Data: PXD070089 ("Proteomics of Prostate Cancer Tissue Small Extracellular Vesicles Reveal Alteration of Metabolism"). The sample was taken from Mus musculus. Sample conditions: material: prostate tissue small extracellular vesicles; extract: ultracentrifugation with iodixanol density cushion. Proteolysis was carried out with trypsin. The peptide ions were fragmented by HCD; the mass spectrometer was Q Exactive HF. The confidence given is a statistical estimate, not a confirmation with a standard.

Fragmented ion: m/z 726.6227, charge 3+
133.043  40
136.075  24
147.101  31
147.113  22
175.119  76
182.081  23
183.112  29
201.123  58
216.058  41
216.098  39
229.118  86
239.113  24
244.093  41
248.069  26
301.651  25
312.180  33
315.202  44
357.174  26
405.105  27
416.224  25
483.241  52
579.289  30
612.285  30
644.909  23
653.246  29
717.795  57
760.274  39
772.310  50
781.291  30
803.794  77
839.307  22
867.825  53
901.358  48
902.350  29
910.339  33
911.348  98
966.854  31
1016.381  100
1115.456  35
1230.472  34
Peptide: LDQSGASC(cam)EDVDEC(cam)EGNHR
ID confidence: very strong
Modified residues: carbamidomethylation on C8 and carbamidomethylation on C14 | Molecular formula: C82H128N28O38S2 | Error: +3.5 ppm | From protein: Fibrillin-1 (Fbn1, Q61554) | Residues: 2560-2578 | Protein's organism: Mus musculus
Explained peaks: 1016.381: y8, 911.348: y16^2+, 229.118: b2, 803.794: y13^2+, 175.119: y1, 201.123: a2, 867.825: y15^2+, 483.241: y4, 772.310: y6, 901.358: y7, 244.093: int(DQ), 133.043: immonium C(cam), 216.098: int(QS), 760.274: y12^2+, 1115.456: y9, 1230.472: y10, 312.180: y2, 966.854: y17-17^2+, 612.285: y5, 902.350: y16-18^2+, 405.105: int(C(cam)ED), 357.174: b3, 248.069: int(SC(cam)), 839.307: y14^2+